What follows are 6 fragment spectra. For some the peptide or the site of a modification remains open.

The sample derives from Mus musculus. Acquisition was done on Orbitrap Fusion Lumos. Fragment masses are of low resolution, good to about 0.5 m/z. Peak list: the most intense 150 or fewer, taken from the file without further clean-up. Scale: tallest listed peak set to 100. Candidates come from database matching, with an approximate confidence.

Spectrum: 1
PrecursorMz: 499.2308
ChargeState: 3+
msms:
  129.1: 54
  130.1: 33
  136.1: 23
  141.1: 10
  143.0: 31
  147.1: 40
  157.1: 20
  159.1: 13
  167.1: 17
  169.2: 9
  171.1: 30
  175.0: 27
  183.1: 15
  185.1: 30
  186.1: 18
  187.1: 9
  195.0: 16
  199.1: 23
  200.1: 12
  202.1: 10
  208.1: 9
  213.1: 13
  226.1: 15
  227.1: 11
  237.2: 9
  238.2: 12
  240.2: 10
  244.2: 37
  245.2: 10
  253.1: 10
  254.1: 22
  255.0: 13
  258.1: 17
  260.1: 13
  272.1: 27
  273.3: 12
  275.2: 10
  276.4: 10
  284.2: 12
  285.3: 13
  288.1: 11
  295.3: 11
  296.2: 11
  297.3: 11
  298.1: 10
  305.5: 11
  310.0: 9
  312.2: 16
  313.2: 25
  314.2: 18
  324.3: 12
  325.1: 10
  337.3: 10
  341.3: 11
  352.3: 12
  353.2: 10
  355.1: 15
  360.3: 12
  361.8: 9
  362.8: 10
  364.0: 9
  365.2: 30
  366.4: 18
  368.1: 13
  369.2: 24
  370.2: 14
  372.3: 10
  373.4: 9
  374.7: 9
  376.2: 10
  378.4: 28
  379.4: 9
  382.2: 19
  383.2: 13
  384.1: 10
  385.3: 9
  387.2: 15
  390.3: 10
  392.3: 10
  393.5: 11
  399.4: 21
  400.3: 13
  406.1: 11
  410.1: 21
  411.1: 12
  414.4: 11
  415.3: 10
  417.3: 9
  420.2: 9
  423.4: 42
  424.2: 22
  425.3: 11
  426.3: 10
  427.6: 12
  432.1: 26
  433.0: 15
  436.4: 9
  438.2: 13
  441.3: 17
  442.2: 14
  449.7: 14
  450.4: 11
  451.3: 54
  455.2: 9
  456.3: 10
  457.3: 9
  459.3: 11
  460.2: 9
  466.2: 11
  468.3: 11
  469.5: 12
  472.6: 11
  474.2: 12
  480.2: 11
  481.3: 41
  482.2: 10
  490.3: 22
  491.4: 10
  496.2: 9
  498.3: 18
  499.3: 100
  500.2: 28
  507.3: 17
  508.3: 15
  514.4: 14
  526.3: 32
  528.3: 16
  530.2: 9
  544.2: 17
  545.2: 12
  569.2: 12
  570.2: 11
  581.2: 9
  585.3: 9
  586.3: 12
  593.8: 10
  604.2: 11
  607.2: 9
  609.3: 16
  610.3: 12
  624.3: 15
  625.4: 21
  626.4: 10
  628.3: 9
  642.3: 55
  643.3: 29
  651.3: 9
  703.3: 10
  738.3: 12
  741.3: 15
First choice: VASPSQGQVGSSS[+79.9663]PK
ID confidence: probable
Not ruled out: VASPSQGQVGSS[+79.9663]SPK (outside chance)
Positional isomers that this scan does not fully resolve.
Modifications: phosphorylation on S13; Observed mass: 1494.671 Da; Residues whose order the peaks leave open: V1-A2, S5-Q8, S11-S13
Explained peaks, taking the likeliest candidate:
143.0,a2
147.1,y1
171.1,b2
244.2,y2
258.1,b3
313.2,y3-H3PO4
355.1,b4
378.4,b8++
544.2,y6-H3PO4
585.3,y5
642.3,y6
643.3,y6 iso1
741.3,y7

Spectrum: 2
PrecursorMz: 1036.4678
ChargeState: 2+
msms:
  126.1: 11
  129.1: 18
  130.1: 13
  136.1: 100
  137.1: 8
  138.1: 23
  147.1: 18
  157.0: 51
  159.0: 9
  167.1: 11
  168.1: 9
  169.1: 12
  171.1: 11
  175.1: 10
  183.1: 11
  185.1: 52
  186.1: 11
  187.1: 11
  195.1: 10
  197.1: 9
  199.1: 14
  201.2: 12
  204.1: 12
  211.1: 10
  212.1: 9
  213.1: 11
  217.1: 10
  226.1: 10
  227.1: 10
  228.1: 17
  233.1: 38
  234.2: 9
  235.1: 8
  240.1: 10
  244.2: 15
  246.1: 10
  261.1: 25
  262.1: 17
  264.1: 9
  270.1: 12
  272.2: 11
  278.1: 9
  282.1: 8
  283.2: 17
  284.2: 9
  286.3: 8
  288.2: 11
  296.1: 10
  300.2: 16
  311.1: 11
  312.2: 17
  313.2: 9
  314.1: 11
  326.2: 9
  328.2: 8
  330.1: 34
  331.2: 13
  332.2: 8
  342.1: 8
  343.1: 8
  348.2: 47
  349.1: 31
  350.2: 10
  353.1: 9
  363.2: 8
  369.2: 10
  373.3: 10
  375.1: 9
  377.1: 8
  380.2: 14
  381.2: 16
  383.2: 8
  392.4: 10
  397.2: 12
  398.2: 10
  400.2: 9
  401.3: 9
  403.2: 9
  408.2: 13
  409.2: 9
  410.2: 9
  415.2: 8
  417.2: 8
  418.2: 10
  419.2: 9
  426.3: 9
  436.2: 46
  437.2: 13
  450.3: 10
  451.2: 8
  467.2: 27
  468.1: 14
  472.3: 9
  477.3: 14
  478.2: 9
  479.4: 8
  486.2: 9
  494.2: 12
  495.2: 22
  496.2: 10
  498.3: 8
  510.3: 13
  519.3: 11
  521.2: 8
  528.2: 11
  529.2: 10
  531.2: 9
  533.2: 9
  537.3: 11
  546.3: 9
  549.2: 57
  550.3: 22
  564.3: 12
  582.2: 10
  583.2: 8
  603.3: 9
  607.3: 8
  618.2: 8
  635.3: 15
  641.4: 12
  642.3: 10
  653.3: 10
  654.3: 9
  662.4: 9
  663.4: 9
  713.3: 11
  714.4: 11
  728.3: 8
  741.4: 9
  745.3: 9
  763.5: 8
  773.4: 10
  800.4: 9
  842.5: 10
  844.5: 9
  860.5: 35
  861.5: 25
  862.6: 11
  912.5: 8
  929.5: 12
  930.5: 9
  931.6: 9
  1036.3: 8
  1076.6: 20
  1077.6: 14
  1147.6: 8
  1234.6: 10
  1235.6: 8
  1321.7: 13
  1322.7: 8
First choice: SPYFSASSAFS[+79.9663]PTILSSDK
ID confidence: probable
Not ruled out: SPYFSASS[+79.9663]AFSPTILSSDK (outside chance)
Positional isomers that this scan does not fully resolve.
Modifications: phosphorylation on S11; Observed mass: 2070.921 Da; Residues whose order the peaks leave open: S1-P2, S7-S11
Explained peaks, taking the likeliest candidate:
129.1,y1-H2O
136.1,imm. Y
147.1,y1
157.0,a2
167.1,b2-H2O
185.1,b2
262.1,y2
330.1,b3-H2O
348.2,b3
418.2,y4-H2O
436.2,y4
437.2,y4 iso1
467.2,a4
477.3,b4-H2O
495.2,b4
496.2,b4 iso1
549.2,y5
550.3,y5 iso1
564.3,b5-H2O
582.2,b5
635.3,b6-H2O
653.3,b6
662.4,y6
763.5,y7
842.5,y8-H2O
860.5,y8
929.5,y9-H3PO4
930.5,y9-H3PO4 iso1
1076.6,y10-H3PO4
1077.6,y10-H3PO4 iso1
1147.6,y11-H3PO4
1234.6,y12-H3PO4
1235.6,y12-H3PO4 iso1
1321.7,y13-H3PO4
1322.7,y13-H3PO4 iso1

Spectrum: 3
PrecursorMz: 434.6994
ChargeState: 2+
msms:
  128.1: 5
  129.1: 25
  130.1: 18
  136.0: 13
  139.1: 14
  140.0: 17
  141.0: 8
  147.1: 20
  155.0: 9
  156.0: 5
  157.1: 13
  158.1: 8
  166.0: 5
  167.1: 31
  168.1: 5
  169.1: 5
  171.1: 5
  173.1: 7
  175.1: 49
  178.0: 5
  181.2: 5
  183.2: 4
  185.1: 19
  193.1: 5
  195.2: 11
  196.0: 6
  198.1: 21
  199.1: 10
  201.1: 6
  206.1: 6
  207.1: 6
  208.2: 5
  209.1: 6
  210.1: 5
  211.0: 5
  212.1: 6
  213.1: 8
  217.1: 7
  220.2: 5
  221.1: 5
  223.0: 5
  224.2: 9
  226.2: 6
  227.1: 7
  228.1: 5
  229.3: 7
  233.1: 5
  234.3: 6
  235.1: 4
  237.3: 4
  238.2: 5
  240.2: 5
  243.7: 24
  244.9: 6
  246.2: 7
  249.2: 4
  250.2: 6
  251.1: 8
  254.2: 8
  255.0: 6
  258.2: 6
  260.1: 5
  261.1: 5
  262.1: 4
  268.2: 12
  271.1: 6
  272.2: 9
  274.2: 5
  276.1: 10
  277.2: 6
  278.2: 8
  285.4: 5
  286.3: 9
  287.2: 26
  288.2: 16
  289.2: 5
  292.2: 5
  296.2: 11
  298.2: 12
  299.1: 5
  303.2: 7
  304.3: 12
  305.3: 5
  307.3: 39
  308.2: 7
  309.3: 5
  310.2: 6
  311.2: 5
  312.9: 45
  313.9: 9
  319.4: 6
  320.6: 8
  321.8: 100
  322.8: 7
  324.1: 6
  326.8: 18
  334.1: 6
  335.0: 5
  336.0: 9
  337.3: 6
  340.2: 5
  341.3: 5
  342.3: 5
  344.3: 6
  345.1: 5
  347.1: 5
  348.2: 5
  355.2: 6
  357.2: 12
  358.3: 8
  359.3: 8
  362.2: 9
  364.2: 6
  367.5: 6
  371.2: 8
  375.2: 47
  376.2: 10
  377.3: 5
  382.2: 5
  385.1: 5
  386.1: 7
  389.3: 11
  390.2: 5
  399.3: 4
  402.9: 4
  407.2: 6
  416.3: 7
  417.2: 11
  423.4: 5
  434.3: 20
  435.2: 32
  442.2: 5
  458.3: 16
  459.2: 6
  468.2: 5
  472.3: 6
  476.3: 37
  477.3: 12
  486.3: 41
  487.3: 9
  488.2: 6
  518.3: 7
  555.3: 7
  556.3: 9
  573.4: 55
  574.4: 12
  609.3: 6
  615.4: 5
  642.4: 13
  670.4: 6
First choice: GAS[+79.9663]PTSLR
ID confidence: secure
Modifications: phosphorylation on S3; Observed mass: 867.384 Da; Residues whose order the peaks leave open: G1-A2
Explained peaks:
129.1,b2
175.1,y1
198.1,b3-H3PO4
287.2,y5++
288.2,y2
296.2,b3
321.8,y6-H3PO4++
357.2,y3-H2O or y7-H3PO4++
375.2,y3
376.2,y3 iso1
458.3,y4-H2O
476.3,y4
477.3,y4 iso1
556.3,y5-NH3
573.4,y5
574.4,y5 iso1
642.4,y6-H3PO4

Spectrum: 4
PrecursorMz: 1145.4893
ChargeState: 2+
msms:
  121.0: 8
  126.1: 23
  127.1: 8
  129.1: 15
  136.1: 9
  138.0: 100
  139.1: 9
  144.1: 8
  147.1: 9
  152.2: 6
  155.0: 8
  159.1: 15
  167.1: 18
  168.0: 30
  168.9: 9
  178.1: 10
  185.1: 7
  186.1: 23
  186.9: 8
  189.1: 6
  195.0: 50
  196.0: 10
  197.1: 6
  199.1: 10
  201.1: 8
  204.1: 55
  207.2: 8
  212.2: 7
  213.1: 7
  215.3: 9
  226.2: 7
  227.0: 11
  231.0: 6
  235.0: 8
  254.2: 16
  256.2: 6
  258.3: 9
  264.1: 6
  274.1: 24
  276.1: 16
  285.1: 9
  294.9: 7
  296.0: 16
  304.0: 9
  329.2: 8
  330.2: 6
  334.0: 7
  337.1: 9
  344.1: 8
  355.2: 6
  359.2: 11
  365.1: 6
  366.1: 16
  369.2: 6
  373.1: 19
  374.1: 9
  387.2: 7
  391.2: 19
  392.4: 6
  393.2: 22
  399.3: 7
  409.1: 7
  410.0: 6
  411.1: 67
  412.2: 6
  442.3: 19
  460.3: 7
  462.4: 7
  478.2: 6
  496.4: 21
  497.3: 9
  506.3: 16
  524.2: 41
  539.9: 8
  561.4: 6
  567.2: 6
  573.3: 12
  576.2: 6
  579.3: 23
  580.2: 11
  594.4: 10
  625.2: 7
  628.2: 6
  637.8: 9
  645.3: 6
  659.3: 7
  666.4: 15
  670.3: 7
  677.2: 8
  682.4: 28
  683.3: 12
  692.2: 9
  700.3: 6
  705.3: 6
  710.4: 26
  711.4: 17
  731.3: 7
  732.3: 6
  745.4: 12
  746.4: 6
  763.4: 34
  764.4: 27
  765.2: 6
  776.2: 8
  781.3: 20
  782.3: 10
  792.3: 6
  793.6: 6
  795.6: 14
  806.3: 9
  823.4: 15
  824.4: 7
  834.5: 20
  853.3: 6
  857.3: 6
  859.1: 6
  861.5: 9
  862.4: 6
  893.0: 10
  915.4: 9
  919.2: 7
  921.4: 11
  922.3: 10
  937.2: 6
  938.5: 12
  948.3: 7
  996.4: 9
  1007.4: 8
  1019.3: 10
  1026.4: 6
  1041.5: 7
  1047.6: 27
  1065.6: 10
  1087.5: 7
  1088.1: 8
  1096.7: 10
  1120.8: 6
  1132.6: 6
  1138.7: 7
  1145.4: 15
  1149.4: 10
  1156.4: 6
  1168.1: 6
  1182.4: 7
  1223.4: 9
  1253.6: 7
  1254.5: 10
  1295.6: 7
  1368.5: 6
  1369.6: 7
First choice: HGTDLWIDSMNS[+79.9663]APSHSPEK as its M+1 isotope
ID confidence: uncertain
Not ruled out: HGTDLWIDSMNSAPSHS[+79.9663]PEK as its M+1 isotope (outside chance); HGTDLWIDS[+79.9663]MNSAPSHSPEK as its M+1 isotope (outside chance); HGTDLWIDSMNSAPS[+79.9663]HSPEK as its M+1 isotope (outside chance)
Positional isomers that this scan does not fully resolve.
Observed mass: 2288.964 Da (M+1 peak)
Explained peaks, taking the likeliest candidate:
129.1,y1-H2O
147.1,y1
159.1,imm. W
167.1,a2
195.0,b2
276.1,y2
296.0,b3
355.2,y3-H2O
373.1,y3
393.2,b4-H2O
411.1,b4
412.2,b4 iso1
460.3,y4
506.3,b5-H2O
524.2,b5
567.2,y10++
579.3,y5-H2O
670.3,b12-H3PO4++
692.2,b6-H2O
710.4,b6
763.4,y7-H2O
781.3,y7
782.3,y7 iso1
823.4,b7
824.4,b7 iso1
921.4,y9-H3PO4
938.5,b8
1007.4,b9-H2O
1019.3,y9
1156.4,b10
1368.5,y13-H3PO4
1369.6,y13-H3PO4 iso1

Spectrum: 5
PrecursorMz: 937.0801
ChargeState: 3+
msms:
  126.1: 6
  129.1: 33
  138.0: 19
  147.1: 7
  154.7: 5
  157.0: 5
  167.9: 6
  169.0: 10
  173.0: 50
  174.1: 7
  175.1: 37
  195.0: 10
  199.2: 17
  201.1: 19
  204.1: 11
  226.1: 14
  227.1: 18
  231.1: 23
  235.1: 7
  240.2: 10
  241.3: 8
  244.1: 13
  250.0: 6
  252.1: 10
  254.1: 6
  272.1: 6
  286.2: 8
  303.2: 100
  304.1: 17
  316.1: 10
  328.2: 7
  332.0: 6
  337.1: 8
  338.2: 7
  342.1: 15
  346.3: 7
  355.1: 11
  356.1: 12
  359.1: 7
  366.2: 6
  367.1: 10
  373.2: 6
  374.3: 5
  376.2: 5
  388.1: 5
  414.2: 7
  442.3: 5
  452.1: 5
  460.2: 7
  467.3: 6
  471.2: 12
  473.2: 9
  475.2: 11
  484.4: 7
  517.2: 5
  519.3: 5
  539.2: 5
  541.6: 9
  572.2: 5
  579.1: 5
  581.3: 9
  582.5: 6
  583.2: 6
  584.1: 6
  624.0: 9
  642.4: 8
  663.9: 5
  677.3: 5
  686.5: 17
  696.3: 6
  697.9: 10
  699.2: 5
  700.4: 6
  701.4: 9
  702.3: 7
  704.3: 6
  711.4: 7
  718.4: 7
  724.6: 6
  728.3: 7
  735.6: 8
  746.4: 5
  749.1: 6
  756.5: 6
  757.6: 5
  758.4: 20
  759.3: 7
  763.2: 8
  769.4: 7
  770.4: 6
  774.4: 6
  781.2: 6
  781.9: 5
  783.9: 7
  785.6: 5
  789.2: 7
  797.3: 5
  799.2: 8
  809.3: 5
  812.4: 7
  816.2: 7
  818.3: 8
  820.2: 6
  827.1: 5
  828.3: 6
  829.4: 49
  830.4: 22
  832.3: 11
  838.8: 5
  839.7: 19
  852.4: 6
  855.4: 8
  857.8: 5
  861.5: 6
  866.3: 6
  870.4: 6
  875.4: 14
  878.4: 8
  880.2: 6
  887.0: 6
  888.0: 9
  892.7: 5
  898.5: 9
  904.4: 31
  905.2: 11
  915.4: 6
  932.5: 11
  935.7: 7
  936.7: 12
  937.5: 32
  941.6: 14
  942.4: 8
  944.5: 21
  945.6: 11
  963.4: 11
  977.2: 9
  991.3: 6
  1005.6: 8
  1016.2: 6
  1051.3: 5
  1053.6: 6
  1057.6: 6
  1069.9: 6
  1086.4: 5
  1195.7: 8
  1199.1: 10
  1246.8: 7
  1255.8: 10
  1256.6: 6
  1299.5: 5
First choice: unidentified
Observed mass: 2808.218 Da

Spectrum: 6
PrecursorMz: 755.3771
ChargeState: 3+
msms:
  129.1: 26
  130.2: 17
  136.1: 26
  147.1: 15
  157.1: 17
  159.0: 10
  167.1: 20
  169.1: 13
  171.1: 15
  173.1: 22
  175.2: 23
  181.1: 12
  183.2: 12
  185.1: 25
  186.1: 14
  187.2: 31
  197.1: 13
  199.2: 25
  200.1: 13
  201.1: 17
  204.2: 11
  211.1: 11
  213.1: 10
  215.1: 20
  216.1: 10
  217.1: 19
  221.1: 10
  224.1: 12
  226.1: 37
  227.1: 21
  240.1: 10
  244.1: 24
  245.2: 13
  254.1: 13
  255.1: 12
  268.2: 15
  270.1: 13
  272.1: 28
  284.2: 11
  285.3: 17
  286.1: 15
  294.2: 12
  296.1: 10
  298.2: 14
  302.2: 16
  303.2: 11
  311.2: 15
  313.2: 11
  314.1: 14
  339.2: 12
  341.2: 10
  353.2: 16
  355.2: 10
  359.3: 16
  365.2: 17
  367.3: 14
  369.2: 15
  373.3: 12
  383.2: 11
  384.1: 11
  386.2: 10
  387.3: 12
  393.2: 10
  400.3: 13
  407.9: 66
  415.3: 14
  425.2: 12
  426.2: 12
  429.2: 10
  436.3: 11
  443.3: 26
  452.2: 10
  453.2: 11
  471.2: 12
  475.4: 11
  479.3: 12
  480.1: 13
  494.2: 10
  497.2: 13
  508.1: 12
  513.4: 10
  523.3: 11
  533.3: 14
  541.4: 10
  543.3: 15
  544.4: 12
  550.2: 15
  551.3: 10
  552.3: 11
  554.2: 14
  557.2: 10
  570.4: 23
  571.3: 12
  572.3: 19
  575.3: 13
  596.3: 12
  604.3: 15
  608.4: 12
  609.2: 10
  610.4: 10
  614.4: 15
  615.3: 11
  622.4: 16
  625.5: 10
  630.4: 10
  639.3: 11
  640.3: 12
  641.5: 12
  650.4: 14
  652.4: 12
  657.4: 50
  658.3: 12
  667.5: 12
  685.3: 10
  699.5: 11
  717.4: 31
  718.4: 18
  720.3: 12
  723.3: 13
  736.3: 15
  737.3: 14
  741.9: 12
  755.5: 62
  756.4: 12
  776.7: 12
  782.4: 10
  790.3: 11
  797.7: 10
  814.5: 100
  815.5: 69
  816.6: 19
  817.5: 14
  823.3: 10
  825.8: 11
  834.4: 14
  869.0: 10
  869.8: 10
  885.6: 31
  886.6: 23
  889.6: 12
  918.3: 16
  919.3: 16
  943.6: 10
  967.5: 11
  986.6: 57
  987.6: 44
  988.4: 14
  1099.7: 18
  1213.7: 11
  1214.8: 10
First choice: none found
Observed mass: 2263.109 Da